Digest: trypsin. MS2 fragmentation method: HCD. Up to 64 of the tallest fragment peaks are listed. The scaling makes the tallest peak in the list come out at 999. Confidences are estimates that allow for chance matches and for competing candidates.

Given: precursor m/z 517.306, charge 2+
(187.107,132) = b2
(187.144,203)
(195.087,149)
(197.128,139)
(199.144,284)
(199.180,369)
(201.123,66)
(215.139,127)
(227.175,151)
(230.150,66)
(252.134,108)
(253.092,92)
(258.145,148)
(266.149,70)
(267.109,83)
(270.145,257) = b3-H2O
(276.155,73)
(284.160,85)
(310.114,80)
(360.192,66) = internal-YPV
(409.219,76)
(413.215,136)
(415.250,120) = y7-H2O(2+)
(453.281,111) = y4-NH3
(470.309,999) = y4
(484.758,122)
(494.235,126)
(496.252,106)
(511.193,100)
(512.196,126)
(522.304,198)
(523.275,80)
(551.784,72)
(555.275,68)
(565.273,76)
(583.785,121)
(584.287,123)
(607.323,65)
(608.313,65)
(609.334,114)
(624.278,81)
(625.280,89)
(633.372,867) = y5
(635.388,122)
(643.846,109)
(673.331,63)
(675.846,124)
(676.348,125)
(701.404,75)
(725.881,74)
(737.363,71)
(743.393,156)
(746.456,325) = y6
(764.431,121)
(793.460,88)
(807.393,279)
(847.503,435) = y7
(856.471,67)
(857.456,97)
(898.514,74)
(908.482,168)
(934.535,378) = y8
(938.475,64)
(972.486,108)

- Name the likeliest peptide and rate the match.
  VSTLYPVVR, almost certain, 99%

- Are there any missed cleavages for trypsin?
  No missed cleavages.

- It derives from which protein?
  Cytochrome b6-f complex iron-sulfur subunit (petC, Q9F722), residues 62 to 70.

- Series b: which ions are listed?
  b2.